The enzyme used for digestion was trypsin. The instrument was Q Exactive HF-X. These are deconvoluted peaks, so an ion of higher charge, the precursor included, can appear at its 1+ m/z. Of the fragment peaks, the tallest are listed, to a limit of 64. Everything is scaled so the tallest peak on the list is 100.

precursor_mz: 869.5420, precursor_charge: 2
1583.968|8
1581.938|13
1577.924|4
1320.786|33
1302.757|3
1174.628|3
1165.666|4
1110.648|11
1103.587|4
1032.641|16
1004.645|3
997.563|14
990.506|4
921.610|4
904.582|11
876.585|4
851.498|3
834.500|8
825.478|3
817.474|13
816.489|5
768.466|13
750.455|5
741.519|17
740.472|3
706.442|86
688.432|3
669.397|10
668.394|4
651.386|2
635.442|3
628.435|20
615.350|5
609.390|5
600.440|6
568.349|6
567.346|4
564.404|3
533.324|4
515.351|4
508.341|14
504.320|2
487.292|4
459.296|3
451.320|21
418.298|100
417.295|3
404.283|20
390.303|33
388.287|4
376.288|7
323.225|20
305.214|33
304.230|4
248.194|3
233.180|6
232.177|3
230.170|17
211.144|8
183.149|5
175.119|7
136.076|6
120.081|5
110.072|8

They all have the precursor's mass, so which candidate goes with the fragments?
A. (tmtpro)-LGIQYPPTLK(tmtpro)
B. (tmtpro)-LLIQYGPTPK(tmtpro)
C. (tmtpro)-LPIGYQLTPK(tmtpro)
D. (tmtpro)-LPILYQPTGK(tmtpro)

The answer is D. Matched b and y fragment ions: 4 for A, 3 for B, 6 for C and 14 for D.

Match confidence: 0.99
Peak annotations: Y immonium 136.076, int PI-CO 183.149, int PI 211.144, whole tag 305.214, a1 390.303, b1 418.298, y1 451.320, int PILY 487.292, y2 508.341, b2 515.351, a3 600.440, y3 609.390, int PILYQ 615.350, b3 628.435, y4-H2O 688.432, y4 706.442, b4 741.519, y5-H2O 816.489, y5-NH3 817.474, y5 834.500, a5 876.585, b5 904.582, y6 997.563, a6 1004.645, b6 1032.641, y7 1110.648, y9 1320.786